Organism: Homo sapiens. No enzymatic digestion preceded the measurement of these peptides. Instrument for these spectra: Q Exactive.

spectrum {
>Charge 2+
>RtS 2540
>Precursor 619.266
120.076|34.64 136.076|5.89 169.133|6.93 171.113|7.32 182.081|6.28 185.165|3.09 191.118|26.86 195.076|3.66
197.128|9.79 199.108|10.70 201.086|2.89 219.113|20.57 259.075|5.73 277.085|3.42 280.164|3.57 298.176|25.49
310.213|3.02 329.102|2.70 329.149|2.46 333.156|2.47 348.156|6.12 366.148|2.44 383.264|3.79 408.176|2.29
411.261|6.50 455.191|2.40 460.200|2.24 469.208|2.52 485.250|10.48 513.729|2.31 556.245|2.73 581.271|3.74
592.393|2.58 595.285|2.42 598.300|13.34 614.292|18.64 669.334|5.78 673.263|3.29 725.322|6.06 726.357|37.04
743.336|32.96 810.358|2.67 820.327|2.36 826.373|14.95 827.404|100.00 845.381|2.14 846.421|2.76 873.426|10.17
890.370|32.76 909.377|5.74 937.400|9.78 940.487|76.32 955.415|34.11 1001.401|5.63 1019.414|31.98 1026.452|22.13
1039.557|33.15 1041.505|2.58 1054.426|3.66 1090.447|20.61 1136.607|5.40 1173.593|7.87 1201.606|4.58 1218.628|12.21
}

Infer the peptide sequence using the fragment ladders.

Precursor at m/z 619.266 and 2+, hence neutral mass 1236.517 Da.

Take water plus a proton (19.018) as the start and read the y series from the C-terminus:
y1 182.081: +163.063 = Y
y2 329.149: +147.068 = F
y3 485.250: +156.101 = R
y4 614.292: +129.042 = E
y5 743.336: +129.044 = E
y6 890.370: +147.034 = M(+15.99)
y7 1019.414: +129.044 = E
y8 1090.447: +71.033 = A
From the end of the y ladder to the whole peptide (MH+): 147.08 = F

b ladder (N-terminus first), start = proton (1.007):
b2 219.113: +218.106 = a gap that could be A + F
b3 348.156: +129.043 = E
b? 909.377: +561.221 = a stretch of undetermined residues
Last b ion to whole peptide (MH+, less water): 310.14 = a gap that could be F + Y

Calculated mass 1236.512 Da; matched peptide FAEM(ox)EERFY.

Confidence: very strong, 99%
Fragment matches: y7-CH4SO = 955.42 | y5 = 743.34 | y6 = 890.37 | y7 = 1019.41 | a2 = 191.12 | y8-CH4SO = 1026.45 | y8 = 1090.45 | b2 = 219.11 | y4 = 614.29 | y6-CH4SO = 826.37 | y3 = 485.25 | y1 = 182.08 | b3 = 348.16 | y5-H2O = 725.32 | Y immonium = 136.08 | b7 = 909.38 | y7-H2O = 1001.40 | y2 = 329.15 | b7(2+) = 455.19 | b7-CH4SO = 845.38